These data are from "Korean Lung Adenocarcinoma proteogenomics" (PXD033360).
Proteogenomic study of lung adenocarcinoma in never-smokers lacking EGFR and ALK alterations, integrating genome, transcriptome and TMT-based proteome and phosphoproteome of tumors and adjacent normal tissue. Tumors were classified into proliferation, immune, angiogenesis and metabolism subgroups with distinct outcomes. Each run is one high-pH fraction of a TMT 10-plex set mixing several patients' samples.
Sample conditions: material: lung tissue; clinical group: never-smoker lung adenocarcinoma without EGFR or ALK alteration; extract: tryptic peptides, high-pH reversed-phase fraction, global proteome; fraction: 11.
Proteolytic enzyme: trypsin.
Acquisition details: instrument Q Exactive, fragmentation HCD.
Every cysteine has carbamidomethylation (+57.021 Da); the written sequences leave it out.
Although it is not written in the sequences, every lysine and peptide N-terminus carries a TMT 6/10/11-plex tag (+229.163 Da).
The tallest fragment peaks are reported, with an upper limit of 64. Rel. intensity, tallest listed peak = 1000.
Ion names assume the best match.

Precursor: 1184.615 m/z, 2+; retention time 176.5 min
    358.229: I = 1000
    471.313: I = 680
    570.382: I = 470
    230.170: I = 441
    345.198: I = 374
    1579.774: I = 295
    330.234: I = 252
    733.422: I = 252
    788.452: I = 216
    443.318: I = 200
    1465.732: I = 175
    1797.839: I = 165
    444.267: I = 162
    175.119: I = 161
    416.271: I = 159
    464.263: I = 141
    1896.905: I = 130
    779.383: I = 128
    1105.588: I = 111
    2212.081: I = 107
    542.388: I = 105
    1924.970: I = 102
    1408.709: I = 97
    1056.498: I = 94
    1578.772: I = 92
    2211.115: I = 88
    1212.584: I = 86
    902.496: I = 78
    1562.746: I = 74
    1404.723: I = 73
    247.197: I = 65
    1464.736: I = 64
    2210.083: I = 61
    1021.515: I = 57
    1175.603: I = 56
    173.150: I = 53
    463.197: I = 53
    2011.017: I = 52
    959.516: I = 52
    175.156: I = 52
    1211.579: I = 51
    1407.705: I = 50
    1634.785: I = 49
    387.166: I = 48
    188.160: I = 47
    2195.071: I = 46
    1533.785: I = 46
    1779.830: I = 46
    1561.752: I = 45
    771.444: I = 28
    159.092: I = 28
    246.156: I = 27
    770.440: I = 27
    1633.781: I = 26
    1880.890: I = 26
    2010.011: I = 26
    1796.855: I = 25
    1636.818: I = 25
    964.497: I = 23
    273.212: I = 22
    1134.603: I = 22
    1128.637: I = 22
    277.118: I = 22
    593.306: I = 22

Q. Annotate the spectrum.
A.
- y1, 175.119
- y7, 733.422
- y11, 1105.588
- y14, 1404.723
- y15, 1533.785
- y18, 1924.970
- b1, 345.198
- b2, 444.267
- b6, 964.497
- b7, 1021.515
- b8, 1134.603
- b11, 1407.705
- a2, 416.271
- precursor-H2O^2, 1175.603
- whole tag, 230.170

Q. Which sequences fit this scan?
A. DVPFFEGLEGSIDTGITVSR
Estimated probability: 99%